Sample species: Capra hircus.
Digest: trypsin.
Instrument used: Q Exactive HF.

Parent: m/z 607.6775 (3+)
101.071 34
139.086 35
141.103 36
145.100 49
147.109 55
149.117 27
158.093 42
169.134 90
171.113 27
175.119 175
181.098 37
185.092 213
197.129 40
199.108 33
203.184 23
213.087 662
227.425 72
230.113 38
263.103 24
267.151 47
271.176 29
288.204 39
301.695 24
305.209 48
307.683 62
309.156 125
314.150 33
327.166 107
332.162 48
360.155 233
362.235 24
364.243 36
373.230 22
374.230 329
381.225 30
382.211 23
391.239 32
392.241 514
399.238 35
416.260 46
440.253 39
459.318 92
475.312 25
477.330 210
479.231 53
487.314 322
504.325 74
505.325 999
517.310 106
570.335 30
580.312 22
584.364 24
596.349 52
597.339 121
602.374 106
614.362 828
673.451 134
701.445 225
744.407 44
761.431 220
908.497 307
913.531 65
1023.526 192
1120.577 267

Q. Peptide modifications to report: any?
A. Yes, the peptide has an iTRAQ 8-plex tag on the N-terminus.

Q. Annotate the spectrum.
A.
y1 +R: 175.119
y2 +L: 288.204
y3 +Q: 416.260
y4 +T: 517.310
y5 +P: 614.362
y5^2: 307.683
y6 +F: 761.431
y6^2: 381.225
y7 +F: 908.497
y8 +D: 1023.526
y9 +P: 1120.577
b1 +(+304.21)-S: 392.241
b2 +L: 505.325
b3 +P: 602.374
b4 +V: 701.445
b6 +PD: 913.531
y1-17: 158.093
y2-17: 271.176
y3-17: 399.238
y5-18: 596.349
y5-17: 597.339
y6-17: 744.407
b2-18: 487.314
b3-18: 584.364
a1: 364.243
a2: 477.330
a4: 673.451
int PV-28: 169.134
int PT-28: 171.113
int PT-18: 181.098
int PD-28: 185.092
int PV: 197.129
int PT: 199.108
int PD: 213.087
int TQ: 230.113
int DF: 263.103
int PTQ-18: 309.156
int PTQ: 327.166
int PDF: 360.155
int PTQL: 440.253
imm. Q: 101.071

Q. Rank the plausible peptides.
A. {"(+304.21)-SLPVPDFFPTQLR": "99%"}

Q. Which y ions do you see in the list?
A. y1, y2, y3, y4, y5, y6, y7, y8 and y9.

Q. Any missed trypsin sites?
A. No.

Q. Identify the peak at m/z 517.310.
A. What appears at m/z 517.310 is y4, namely the last 4 residues (TQLR), charge 1+.